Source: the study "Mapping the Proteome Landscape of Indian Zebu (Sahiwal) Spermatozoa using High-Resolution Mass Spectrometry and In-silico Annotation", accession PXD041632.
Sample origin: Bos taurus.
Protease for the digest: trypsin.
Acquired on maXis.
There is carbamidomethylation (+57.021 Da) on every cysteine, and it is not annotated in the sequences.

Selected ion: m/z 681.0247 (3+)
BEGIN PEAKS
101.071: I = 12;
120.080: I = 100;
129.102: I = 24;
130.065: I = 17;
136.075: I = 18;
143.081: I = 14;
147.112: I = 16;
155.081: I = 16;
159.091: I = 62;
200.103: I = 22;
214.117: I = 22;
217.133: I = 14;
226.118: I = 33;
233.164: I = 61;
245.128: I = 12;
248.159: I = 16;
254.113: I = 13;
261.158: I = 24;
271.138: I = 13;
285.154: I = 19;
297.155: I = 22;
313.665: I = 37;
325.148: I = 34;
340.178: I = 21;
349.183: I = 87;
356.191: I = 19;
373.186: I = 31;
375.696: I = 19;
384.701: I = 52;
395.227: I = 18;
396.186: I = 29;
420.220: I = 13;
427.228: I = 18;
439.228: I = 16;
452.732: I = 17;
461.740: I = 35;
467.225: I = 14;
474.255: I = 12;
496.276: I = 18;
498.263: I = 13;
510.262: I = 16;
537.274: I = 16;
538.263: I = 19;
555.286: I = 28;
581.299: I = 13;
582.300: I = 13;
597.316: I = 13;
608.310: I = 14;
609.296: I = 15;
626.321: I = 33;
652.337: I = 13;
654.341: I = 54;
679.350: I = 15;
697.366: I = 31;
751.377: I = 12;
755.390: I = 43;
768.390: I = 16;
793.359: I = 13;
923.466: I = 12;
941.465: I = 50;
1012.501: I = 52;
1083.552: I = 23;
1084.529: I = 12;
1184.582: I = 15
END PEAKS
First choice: AAAAAAAAAATRETWRAASPR
Confidence: 0.90
Chemical formula: C86H141N31O27
Share of listed intensity explained: 12%
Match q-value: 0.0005
Protein: SRR1 domain containing (SRRD, E1BFS3)
Residues: 1-21
Protein's organism: Bos taurus
What each peak is:
BEGIN PEAKS
101.071: I = 12 ?;
120.080: I = 100 ?;
129.102: I = 24 ?;
130.065: I = 17 ?;
136.075: I = 18 ?;
143.081: I = 14 b2;
147.112: I = 16 ?;
155.081: I = 16 ?;
159.091: I = 62 imm. W;
200.103: I = 22 ?;
214.117: I = 22 b3;
217.133: I = 14 ?;
226.118: I = 33 ?;
233.164: I = 61 ?;
245.128: I = 12 ?;
248.159: I = 16 ?;
254.113: I = 13 ?;
261.158: I = 24 ?;
271.138: I = 13 ?;
285.154: I = 19 b4;
297.155: I = 22 ?;
313.665: I = 37 ?;
325.148: I = 34 ?;
340.178: I = 21 ?;
349.183: I = 87 ?;
356.191: I = 19 b5;
373.186: I = 31 ?;
375.696: I = 19 ?;
384.701: I = 52 ?;
395.227: I = 18 ?;
396.186: I = 29 ?;
420.220: I = 13 ?;
427.228: I = 18 b6;
439.228: I = 16 ?;
452.732: I = 17 ?;
461.740: I = 35 ?;
467.225: I = 14 ?;
474.255: I = 12 ?;
496.276: I = 18 ?;
498.263: I = 13 b7;
510.262: I = 16 ?;
537.274: I = 16 y9²⁺;
538.263: I = 19 ?;
555.286: I = 28 ?;
581.299: I = 13 ?;
582.300: I = 13 ?;
597.316: I = 13 ?;
608.310: I = 14 ?;
609.296: I = 15 ?;
626.321: I = 33 ?;
652.337: I = 13 ?;
654.341: I = 54 ?;
679.350: I = 15 ?;
697.366: I = 31 ?;
751.377: I = 12 ?;
755.390: I = 43 ?;
768.390: I = 16 ?;
793.359: I = 13 ?;
923.466: I = 12 ?;
941.465: I = 50 ?;
1012.501: I = 52 ?;
1083.552: I = 23 ?;
1084.529: I = 12 ?;
1184.582: I = 15 ?
END PEAKS